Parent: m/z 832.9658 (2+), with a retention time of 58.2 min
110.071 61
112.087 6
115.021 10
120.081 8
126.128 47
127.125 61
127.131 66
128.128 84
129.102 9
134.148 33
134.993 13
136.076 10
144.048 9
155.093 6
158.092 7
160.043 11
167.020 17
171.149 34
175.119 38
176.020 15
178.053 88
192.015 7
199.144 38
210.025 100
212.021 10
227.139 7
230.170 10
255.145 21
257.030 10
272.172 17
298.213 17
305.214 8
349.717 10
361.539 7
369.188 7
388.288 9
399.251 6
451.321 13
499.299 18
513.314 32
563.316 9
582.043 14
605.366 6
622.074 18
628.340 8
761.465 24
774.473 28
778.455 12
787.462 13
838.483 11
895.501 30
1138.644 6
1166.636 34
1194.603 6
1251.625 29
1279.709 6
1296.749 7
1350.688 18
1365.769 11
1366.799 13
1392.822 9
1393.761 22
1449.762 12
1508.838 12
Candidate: VVVVGC[Carbamidomethyl]RGPIEINPR (confident, 99%)
Mods: carbamidomethylation on C6
Chemical formula: C72H125N23O20S
Precursor error: -1.3 ppm
Backbone bonds with an ion: 9 of 14
Species: Mus musculus
Neutral mass: 1663.917 Da
Peak annotations: 112.087 is imm(R-17), 158.092 is y1-17, 171.149 is a2, 175.119 is y1, 199.144 is b2, 255.145 is y2-17, 272.172 is y2, 298.213 is b3, 369.188 is y3-17, 499.299 is y4, 628.340 is y5, 838.483 is y7, 895.501 is y8, 1138.644 is a11, 1166.636 is b11, 1194.603 is y10-17, 1251.625 is y11-17, 1279.709 is b12, 1350.688 is y12-17, 1365.769 is a13, 1393.761 is b13, 1449.762 is y13-17

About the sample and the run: Species in the dataset: Acyrthosiphon pisum and Mus musculus. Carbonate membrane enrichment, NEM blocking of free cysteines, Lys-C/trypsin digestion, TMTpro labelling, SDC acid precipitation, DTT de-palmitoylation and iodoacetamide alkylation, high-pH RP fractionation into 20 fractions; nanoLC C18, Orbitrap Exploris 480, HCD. The sample: material: tissue membrane protein fraction (pooled TMT mix of six tissues); tmt channels: kidney, heart, brain, liver, brown adipose tissue, white adipose tissue (2 replicates each), tissue mixture; extract: SDC-ACE enriched de-palmitoylated peptides; method: TMTpro labelling, high pH RP fractionation, Orbitrap Exploris 480, HCD; fraction: high pH fraction 01. Digestion was done with trypsin. Fragmented using HCD.